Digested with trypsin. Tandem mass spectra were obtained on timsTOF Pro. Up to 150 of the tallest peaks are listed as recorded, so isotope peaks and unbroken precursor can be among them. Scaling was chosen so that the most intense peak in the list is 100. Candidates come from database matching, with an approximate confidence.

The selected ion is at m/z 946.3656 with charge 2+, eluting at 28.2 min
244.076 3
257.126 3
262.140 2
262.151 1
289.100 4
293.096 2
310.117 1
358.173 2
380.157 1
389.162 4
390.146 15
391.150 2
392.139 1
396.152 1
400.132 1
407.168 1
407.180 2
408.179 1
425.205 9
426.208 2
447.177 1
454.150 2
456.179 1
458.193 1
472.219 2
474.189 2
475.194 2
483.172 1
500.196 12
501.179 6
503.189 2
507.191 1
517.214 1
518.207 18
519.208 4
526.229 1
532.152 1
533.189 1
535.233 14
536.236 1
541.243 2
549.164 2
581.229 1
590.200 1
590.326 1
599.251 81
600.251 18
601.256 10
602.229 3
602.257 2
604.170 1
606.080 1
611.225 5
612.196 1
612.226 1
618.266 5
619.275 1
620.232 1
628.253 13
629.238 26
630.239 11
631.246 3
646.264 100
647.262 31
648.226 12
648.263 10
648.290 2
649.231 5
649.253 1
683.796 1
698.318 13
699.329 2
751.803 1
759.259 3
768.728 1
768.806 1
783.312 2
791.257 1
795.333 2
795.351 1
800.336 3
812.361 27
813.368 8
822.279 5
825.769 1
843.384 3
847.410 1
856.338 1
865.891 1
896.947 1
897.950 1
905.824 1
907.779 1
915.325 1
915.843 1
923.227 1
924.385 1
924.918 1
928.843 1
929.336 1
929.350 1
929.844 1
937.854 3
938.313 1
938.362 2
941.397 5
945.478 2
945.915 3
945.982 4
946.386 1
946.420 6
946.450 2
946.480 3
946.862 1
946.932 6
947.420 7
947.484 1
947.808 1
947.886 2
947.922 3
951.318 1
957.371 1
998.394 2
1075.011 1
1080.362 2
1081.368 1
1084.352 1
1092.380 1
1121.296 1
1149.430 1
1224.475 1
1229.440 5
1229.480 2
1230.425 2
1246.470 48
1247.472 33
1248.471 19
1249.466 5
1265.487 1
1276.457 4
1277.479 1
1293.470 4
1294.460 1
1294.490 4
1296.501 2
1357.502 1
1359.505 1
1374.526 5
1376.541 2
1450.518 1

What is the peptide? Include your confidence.
C[Propionamide]NTQQPGC[Trioxidation]ENVC[Propionamide]YDK, high, 90%

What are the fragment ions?
int QQ	257.126
y2	262.140
b2	289.100
int TQQ	358.173
b3	390.146
b3 isotope	391.150
y3	425.205
y3 isotope	426.208
int NTQQ	472.219
b4-H2O	500.196
b4-NH3	501.179
b4	518.207
b4 isotope	519.208
int PGC[Trioxidation]EN	549.164
y4-H2O	581.229
y4	599.251
y4 isotope	600.251
y4 2nd isotope	601.256
y4 3rd isotope	602.257
a5	618.266
a5 isotope	619.275
b5-H2O	628.253
b5-NH3	629.238
b5-NH3 isotope	630.239
b5-NH3 2nd isotope	631.246
b5	646.264
b5 isotope	647.262
int PGC[Trioxidation]ENV	648.226
b5 2nd isotope	648.263
int PGC[Trioxidation]ENV isotope	649.231
y5	698.318
y12++	751.803
b7-NH3	783.312
y6-NH3	795.333
b7	800.336
y6	812.361
y6 isotope	813.368
y7-NH3	924.385
precursor-NH3++	937.854
precursor-NH3++ isotope	938.362
y7	941.397
b8	951.318
b9	1080.362
b9 isotope	1081.368
y8	1092.380
y9	1149.430
y10-NH3	1229.440
y10	1246.470
y10 isotope	1247.472
y10 2nd isotope	1248.471
y10 3rd isotope	1249.466
a11	1265.487
b11-NH3	1276.457
b11	1293.470
y11-NH3	1357.502
y11	1374.526
b12-NH3	1450.518

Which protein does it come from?
Gap junction alpha-1 protein (GJA1, P17302), residues 54 to 68.

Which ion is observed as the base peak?
The peak at m/z 646.264 is assigned to b5, which represents the first 5 residues (CNTQQ), charge 1+.

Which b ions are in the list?
b2, b3, b4, b5, b7, b8, b9 and b11.

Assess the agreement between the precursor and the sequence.
Theory gives m/z 946.3664; the error is then -0.8 ppm.